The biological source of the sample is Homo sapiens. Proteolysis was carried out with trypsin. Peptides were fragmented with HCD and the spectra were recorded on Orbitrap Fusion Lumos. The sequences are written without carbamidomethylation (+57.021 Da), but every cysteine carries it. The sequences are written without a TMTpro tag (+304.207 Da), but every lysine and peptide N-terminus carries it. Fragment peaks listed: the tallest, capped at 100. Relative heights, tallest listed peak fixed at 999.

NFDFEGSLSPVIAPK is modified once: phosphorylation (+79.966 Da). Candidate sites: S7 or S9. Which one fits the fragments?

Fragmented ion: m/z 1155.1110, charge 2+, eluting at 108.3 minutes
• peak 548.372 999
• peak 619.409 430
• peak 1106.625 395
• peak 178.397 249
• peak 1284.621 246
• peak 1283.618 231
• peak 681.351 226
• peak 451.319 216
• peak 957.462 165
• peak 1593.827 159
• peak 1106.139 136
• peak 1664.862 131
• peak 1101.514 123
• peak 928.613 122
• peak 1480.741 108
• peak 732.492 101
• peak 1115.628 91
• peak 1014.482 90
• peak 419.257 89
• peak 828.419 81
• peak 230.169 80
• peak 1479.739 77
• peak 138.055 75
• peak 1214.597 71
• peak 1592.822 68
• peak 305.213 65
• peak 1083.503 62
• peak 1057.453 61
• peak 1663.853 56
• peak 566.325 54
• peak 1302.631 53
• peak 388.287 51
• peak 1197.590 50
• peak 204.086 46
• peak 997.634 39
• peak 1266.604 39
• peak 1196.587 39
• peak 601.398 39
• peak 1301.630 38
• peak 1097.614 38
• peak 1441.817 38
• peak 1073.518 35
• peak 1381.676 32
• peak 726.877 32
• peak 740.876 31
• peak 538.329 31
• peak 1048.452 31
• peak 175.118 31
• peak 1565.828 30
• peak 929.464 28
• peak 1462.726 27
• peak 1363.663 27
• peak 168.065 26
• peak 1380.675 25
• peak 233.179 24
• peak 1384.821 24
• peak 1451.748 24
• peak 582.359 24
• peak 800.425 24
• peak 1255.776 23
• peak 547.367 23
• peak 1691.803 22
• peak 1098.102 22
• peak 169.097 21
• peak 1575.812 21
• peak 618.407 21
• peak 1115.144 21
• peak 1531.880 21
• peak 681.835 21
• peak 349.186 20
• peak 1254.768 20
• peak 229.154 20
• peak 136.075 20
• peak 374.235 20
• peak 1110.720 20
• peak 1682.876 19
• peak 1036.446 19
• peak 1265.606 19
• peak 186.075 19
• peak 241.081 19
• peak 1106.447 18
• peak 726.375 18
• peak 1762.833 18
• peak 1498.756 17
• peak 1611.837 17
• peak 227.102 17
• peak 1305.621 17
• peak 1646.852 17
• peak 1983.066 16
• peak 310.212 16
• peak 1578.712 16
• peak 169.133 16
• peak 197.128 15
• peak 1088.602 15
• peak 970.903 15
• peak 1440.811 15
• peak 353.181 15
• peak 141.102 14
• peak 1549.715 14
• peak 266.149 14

There is a fit between b7 at 1101.514 and b8 at 1214.597 and S9, and none between b7 at 1101.514 and b8 at 1214.597 and S7. The answer is S9, corresponding to NFDFEGSLS(+79.97)PVIAPK.

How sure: 99%
Annotation:
m/z 141.102: AP-CO internal
m/z 169.097: AP internal
m/z 169.133: PV-CO internal
m/z 197.128: PV internal
m/z 305.213: intact tag
m/z 310.212: PVI internal
m/z 419.257: b1
m/z 451.319: y1
m/z 538.329: a2
m/z 548.372: y2
m/z 566.325: b2
m/z 601.398: y3-H2O
m/z 619.409: y3
m/z 681.351: b3
m/z 732.492: y4
m/z 800.425: a4
m/z 828.419: b4
m/z 928.613: y6
m/z 929.464: a5
m/z 957.462: b5
m/z 997.634: y7-H3PO4
m/z 1014.482: b6
m/z 1073.518: a7
m/z 1083.503: b7-H2O
m/z 1101.514: b7
m/z 1110.720: y8-H3PO4
m/z 1196.587: b8-H2O
m/z 1197.590: b8-H2O+i
m/z 1214.597: b8
m/z 1254.768: y10-H3PO4
m/z 1255.776: y10-H3PO4+i
m/z 1283.618: b9-H3PO4
m/z 1284.621: b9-H3PO4+i
m/z 1380.675: b10-H3PO4
m/z 1381.676: b10-H3PO4+i
m/z 1479.739: b11-H3PO4
m/z 1480.741: b11-H3PO4+i
m/z 1592.822: b12-H3PO4
m/z 1611.837: y12-NH3
m/z 1663.853: b13-H3PO4